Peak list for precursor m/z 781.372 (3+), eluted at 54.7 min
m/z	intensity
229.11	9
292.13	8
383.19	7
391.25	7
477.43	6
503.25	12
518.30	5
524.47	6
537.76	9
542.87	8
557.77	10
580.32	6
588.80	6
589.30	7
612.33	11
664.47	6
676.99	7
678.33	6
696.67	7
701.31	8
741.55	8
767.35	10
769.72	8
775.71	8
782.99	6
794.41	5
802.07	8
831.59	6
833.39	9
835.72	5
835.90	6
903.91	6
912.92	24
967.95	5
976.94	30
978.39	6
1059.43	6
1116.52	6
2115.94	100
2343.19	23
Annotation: 503.25: y5, 794.41: y7 +YK, 588.80: y11++, 912.92: y16++, 976.94: y17++ +Q, 2115.94: y18 +Y, 518.30: b4, 678.33: b5 +C(cam), 767.35: y14-H2O++, 903.91: y16-H2O++, 967.95: y17-H2O++, 775.71: prec-NH3+++, 292.13: int(YQ), 589.30: y11++ iso1
First choice: IIYQC(cam)LN(deam)EMPDGLYKSPDGK - favoured, 80%

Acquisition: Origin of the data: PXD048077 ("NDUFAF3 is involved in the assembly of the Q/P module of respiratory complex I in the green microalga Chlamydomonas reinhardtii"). The sample was taken from Chlamydomonas reinhardtii. Conditions of this sample: material: purified mitochondria; extract: immunoprecipitation eluate. The peptides come from proteins digested with trypsin. Instrument of acquisition: Q Exactive.